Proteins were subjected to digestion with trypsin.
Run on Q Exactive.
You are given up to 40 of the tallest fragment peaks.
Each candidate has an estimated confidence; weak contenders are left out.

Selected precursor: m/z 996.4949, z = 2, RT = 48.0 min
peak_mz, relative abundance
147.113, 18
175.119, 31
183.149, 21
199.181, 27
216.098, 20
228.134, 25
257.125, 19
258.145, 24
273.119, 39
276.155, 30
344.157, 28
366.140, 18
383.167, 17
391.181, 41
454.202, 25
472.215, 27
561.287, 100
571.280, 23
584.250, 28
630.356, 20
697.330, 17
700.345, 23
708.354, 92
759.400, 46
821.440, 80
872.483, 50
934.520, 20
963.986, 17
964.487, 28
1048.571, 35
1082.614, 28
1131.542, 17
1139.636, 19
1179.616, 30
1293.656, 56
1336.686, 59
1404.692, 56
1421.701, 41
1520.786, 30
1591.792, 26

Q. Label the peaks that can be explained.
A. 147.113 y1; 276.155 y2; 391.181 y3; 561.287 y5; 708.354 y6; 821.440 y7; 934.520 y8; 1048.571 y9; 1179.616 y10; 1293.656 y11; 1421.701 y12; 1520.786 y13; 1591.792 y14; 216.098 b3; 273.119 b4; 472.215 b6; 571.280 b7; 258.145 y2-H2O; 1404.692 y12-NH3; 383.167 b5-H2O; 454.202 b6-H2O; 228.134 internal-VQ; 257.125 internal-GQA; 344.157 internal-ASGQ

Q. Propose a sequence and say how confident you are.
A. GASGQAVQNMNILFGLDEK [99%]

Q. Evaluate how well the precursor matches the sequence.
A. The mass error is -1.5 ppm, as the calculated m/z is 996.4964.

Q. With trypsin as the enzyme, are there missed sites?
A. Count: 0.

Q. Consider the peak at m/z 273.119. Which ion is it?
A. Identity of m/z 273.119: b4 - the first 4 residues (GASG), charge 1+.